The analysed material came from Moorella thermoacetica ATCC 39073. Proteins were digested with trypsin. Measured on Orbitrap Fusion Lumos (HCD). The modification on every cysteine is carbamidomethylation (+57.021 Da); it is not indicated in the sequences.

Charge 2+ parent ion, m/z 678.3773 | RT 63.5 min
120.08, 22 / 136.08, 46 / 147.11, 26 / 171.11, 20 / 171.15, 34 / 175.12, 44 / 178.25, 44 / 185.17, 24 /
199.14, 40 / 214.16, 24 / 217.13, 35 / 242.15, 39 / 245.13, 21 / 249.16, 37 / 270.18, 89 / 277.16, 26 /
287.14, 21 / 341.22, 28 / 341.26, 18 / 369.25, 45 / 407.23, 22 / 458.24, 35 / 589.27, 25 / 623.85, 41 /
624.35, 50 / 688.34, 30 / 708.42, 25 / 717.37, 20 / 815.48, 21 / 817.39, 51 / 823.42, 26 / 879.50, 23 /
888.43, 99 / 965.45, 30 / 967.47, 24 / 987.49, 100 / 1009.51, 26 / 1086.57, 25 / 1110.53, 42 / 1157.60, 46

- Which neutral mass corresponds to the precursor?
  The m/z less the proton mass (1.00728), all multiplied by 2, is 1354.740 Da.

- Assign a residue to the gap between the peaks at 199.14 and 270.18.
  Gap of 71.04 observed, consistent with residue mass 71.04 for alanine (A).

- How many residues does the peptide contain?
  The peptide has 13 residues.

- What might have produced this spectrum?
  VVAVVAEVMPEGR - fairly high

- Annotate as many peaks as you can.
  987.49 (y9) | 888.43 (y8) | 270.18 (b3) | 817.39 (y7) | 1157.60 (y11) | 369.25 (b4) | 175.12 (y1) | 199.14 (b2) | 458.24 (y4) | 171.15 (a2) | 688.34 (y6) | 341.22 (int(AVVA)) | 589.27 (y5) | 1086.57 (y10) | 171.11 (int(VA)) | 341.26 (a4)

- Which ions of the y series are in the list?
  y1, y4, y5, y6, y7, y8, y9, y10 and y11.

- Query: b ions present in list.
  b2, b3 and b4.